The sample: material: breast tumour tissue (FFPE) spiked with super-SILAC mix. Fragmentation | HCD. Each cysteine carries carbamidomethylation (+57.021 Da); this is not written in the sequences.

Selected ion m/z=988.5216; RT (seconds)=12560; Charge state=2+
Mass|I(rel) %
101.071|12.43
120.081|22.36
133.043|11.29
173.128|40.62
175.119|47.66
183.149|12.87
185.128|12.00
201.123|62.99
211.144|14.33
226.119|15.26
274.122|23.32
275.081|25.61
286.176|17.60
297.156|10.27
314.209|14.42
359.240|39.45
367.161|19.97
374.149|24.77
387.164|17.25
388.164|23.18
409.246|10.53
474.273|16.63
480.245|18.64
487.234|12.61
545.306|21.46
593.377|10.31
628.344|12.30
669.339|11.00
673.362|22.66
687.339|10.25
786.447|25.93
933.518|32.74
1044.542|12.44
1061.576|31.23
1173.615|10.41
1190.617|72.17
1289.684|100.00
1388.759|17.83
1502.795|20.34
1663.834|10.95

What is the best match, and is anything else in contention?
TVLCNVVEQFLQADLAR
Assignment confidence: secure, 99%

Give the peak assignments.
mz,ion
101.07,imm. Q
120.08,imm. F
133.04,imm. C(cam)
173.13,a2
175.12,y1
185.13,internal-LA
201.12,b2
274.12,internal-LC
275.08,internal-CN
314.21,b3
359.24,y3
374.15,internal-CNV
388.16,internal-LCN
474.27,y4
487.23,internal-VLCN
545.31,y5
669.34,b6-H2O
673.36,y6
786.45,y7
933.52,y8
1044.54,y9-NH3
1061.58,y9
1190.62,y10
1289.68,y11
1388.76,y12